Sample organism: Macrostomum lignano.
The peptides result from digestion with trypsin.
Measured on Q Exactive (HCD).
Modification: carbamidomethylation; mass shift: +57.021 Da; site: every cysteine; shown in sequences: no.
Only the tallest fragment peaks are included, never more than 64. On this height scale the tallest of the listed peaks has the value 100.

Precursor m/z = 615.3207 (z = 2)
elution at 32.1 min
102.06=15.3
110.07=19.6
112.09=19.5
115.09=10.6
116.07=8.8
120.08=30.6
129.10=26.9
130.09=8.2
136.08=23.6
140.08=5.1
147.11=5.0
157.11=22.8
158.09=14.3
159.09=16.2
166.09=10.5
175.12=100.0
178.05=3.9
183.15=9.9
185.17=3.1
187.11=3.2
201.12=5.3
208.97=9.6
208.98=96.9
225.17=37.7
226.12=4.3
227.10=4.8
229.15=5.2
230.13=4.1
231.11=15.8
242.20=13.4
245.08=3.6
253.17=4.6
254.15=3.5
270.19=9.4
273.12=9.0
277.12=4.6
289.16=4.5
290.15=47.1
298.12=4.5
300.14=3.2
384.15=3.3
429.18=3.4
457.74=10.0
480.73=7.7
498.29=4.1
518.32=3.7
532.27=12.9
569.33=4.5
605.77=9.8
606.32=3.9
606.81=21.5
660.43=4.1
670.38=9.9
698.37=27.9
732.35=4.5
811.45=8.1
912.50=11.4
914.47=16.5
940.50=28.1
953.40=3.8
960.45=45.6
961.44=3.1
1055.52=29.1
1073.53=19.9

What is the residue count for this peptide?
It contains 10 residues.

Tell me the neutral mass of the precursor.
The neutral mass is 1228.627 Da, from (m/z − 1.00728) × 2.

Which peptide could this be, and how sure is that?
RIPMAELEDR
Confidence: confident

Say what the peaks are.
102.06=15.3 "imm(E)"
110.07=19.6 "n/a"
112.09=19.5 "imm(R-NH3)"
115.09=10.6 "n/a"
116.07=8.8 "n/a"
120.08=30.6 "n/a"
129.10=26.9 "n/a"
130.09=8.2 "n/a"
136.08=23.6 "n/a"
140.08=5.1 "n/a"
147.11=5.0 "n/a"
157.11=22.8 "y1-H2O"
158.09=14.3 "y1-NH3"
159.09=16.2 "n/a"
166.09=10.5 "n/a"
175.12=100.0 "y1"
178.05=3.9 "n/a"
183.15=9.9 "n/a"
185.17=3.1 "n/a"
187.11=3.2 "n/a"
201.12=5.3 "n/a"
208.97=9.6 "n/a"
208.98=96.9 "n/a"
225.17=37.7 "n/a"
226.12=4.3 "n/a"
227.10=4.8 "n/a"
229.15=5.2 "n/a"
230.13=4.1 "n/a"
231.11=15.8 "n/a"
242.20=13.4 "a2"
245.08=3.6 "internal ED"
253.17=4.6 "b2-NH3"
254.15=3.5 "n/a"
270.19=9.4 "b2"
273.12=9.0 "y2-NH3"
277.12=4.6 "n/a"
289.16=4.5 "n/a"
290.15=47.1 "y2"
298.12=4.5 "n/a"
300.14=3.2 "internal PMA"
384.15=3.3 "n/a"
429.18=3.4 "internal PMAE"
457.74=10.0 "n/a"
480.73=7.7 "y8 2+"
498.29=4.1 "b4"
518.32=3.7 "n/a"
532.27=12.9 "y4"
569.33=4.5 "b5"
605.77=9.8 "n/a"
606.32=3.9 "precursor-H2O 2+"
606.81=21.5 "precursor-NH3 2+"
660.43=4.1 "n/a"
670.38=9.9 "n/a"
698.37=27.9 "b6"
732.35=4.5 "y6"
811.45=8.1 "b7"
912.50=11.4 "a8"
914.47=16.5 "n/a"
940.50=28.1 "b8"
953.40=3.8 "n/a"
960.45=45.6 "y8"
961.44=3.1 "n/a"
1055.52=29.1 "b9"
1073.53=19.9 "y9"

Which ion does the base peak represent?
Peak m/z 175.12 -> y1: the last residue (R), charge 1+.

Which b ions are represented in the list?
b2, b4, b5, b6, b7, b8 and b9.